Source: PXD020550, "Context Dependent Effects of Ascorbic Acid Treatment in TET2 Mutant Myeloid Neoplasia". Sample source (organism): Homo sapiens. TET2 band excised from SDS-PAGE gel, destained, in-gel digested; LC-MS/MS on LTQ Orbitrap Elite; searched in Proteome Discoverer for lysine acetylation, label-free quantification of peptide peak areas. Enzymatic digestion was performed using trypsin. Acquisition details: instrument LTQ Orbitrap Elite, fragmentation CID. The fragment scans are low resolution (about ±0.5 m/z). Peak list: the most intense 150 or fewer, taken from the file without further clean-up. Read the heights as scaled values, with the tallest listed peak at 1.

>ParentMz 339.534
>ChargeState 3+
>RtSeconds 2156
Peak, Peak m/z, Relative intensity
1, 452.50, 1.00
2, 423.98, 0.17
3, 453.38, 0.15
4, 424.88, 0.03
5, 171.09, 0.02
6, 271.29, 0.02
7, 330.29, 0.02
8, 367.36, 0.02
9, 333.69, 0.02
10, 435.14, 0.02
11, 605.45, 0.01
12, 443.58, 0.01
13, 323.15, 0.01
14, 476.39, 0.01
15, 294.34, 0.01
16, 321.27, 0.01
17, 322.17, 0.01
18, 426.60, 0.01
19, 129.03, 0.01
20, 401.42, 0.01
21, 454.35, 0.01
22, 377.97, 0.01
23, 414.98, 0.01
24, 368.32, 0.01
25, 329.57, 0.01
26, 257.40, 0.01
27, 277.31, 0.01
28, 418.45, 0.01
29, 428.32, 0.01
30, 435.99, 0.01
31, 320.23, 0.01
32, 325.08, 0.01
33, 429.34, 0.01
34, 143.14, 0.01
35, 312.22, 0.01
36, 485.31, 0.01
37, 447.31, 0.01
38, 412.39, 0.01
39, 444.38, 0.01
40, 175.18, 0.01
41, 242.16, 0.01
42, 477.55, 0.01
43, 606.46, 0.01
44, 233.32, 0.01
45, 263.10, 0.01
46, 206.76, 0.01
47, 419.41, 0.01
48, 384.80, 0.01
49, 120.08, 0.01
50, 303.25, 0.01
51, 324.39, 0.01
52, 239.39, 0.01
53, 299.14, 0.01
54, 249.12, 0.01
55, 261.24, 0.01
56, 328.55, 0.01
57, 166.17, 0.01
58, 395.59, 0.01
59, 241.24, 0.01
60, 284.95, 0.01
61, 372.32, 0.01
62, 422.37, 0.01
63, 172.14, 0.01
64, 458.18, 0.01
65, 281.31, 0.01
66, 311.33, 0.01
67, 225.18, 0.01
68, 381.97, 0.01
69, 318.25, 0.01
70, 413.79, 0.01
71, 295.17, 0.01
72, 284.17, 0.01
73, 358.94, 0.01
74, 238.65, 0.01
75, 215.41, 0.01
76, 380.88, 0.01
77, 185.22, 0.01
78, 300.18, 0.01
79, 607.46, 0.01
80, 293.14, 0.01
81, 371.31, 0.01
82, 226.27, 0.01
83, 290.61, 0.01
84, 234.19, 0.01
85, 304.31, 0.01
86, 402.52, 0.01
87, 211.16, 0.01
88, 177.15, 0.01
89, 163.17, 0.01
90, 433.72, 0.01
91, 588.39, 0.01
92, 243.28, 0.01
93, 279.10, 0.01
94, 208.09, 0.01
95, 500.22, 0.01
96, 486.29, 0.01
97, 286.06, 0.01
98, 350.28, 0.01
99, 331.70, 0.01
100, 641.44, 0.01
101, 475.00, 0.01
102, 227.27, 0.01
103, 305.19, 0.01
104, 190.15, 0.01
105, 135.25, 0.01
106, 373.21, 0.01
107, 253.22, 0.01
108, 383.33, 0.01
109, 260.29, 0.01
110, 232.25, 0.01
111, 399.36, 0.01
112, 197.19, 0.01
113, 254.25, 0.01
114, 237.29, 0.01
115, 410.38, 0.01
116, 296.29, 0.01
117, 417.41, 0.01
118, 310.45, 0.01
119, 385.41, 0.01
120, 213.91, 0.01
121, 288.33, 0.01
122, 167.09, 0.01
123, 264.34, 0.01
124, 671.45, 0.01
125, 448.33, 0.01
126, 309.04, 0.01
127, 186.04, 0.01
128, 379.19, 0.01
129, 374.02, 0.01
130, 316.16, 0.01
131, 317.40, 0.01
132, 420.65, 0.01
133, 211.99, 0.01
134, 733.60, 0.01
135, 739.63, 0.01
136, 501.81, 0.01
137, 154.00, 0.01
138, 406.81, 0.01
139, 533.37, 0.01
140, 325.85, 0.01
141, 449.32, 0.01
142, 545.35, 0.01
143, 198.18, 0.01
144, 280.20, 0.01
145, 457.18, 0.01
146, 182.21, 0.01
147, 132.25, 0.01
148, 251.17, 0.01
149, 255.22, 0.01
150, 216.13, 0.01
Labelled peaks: y7^2+ at 423.98; y8^2+ +G at 452.50
Top hit: LGLKEGRPF
Est. probability: 99%
Lower-ranked matches: none close
Modified residues: none
Chemical formula: C47H77N13O12
Calculated monoisotopic mass: 1015.5815 Da
Cleavages seen: 2 of 8
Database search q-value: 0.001
Measured neutral mass: 1015.580 Da